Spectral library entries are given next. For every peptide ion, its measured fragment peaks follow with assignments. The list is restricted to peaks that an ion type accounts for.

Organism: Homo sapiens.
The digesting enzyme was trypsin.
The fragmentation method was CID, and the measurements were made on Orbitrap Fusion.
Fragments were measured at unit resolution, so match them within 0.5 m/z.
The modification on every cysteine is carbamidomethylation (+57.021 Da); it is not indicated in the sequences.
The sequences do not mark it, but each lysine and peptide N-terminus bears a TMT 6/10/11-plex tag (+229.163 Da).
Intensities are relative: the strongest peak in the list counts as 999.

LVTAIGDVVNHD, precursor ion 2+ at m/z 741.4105
614.4[334] = b4
675.1[595] = b11^2+
727.4[400] = b5
755.2[117] = y7
784.4[131] = b6
851.2[999] = y8-NH3
899.4[772] = b7
1097.4[528] = b9
1098.5[111] = b9 iso1
1211.5[543] = b10
1212.6[184] = b10 iso1
Estimated confidence: 0.99